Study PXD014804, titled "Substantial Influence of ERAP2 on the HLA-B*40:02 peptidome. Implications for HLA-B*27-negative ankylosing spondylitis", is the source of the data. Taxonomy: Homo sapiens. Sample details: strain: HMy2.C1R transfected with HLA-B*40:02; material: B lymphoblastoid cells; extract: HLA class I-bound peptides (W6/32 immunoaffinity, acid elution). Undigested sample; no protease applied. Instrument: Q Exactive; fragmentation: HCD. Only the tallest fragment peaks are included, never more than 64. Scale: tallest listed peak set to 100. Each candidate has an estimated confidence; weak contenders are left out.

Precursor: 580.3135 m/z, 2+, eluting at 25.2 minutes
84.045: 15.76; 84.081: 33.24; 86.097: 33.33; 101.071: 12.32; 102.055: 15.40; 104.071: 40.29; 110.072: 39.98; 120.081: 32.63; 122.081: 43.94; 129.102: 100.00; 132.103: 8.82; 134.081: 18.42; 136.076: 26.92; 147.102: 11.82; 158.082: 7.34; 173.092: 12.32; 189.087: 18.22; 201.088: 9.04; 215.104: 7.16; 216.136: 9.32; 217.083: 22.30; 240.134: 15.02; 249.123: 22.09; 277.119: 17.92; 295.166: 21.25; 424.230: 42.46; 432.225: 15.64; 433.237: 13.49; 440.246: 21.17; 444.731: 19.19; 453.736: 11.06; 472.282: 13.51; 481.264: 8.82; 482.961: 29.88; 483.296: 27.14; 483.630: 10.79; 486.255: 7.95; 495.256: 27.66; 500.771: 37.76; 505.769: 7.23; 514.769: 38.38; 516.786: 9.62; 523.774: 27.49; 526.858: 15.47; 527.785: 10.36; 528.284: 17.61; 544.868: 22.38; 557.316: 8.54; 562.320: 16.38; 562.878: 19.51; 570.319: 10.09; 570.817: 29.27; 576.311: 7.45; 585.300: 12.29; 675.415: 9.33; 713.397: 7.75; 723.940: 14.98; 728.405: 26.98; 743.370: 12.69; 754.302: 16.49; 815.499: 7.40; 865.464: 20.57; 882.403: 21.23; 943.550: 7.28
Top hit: SEQVRKHYL (prob. 99%)
Mods: none
Chemical formula: C51H82N16O15
Mass error: -1.8 ppm
Explained intensity: 36%
Bond coverage: 5 of 8
Protein match: Uridine diphosphate glucose pyrophosphatase NUDT22 (NUDT22, Q9BRQ3)
Residues: 231-239
Protein's organism: Homo sapiens
Measured neutral mass: 1158.612 Da
Ion assignments: {"immonium E-H2O": 84.045, "immonium K-NH3": 84.081, "immonium L/I": 86.097, "immonium Q": 101.071, "immonium E": 102.055, "immonium H": 110.072, "y1": 132.103, "immonium Y": 136.076, "a2": 189.087, "b2": 217.083, "y2": 295.166, "b7-H2O(2+)": 424.230, "y3": 432.225, "b7(2+)": 433.237, "y7(2+)": 472.282, "b8-H2O(2+)": 505.769, "b8(2+)": 514.769, "y8-NH3(2+)": 528.284, "b6": 728.405, "y6": 815.499, "b7": 865.464, "y7": 943.550}